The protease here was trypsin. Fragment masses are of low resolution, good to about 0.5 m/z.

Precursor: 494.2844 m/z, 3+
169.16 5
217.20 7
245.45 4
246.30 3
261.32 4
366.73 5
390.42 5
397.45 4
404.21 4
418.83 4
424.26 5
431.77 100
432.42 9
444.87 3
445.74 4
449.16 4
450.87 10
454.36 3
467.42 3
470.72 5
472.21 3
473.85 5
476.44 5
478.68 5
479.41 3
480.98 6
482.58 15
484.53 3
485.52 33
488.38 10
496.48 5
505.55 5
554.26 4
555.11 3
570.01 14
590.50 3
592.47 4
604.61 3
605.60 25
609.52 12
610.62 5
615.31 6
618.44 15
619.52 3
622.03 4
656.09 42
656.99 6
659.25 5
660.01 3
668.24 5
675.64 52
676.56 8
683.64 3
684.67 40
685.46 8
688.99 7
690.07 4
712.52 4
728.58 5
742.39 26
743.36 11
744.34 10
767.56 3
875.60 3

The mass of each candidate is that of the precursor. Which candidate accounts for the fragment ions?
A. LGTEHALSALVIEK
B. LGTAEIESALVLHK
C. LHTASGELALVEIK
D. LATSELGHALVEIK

LGTAEIESALVLHK, candidate B.

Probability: 99%
Fragment matches:
431.77 y12-H2O+++
472.21 b5
488.38 prec-H2O+++
570.01 y10++
605.60 y11++
609.52 y5
610.62 y5 isotope
656.09 y12++
675.64 y13-H2O++
684.67 y13++
767.56 y7